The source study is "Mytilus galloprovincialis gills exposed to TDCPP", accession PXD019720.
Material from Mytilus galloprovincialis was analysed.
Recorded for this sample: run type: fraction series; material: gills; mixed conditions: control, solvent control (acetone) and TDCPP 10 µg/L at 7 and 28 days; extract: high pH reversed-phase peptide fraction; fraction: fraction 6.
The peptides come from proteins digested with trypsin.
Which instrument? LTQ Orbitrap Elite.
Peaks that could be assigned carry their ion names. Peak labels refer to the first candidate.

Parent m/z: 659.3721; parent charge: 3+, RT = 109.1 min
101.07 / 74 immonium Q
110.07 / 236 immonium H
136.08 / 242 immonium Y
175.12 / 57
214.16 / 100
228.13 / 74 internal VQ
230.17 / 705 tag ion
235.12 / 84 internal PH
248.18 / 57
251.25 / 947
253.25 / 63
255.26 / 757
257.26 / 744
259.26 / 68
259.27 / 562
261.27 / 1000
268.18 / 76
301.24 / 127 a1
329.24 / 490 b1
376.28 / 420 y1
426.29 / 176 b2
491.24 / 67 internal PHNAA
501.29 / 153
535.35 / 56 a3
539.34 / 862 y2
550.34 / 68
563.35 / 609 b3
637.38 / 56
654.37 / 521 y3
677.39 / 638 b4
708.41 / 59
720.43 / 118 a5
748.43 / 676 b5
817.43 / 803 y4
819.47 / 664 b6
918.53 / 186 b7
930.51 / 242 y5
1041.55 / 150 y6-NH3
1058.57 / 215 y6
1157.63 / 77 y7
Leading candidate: [TMT6plex]-VPHNAAVQIYDYK[TMT6plex] (prob. 0.99)
Theoretical neutral mass: 1975.0933 Da
Explained intensity: 64%
Backbone bonds with an ion: 12 of 12
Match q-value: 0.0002
Stretches of unproven order: none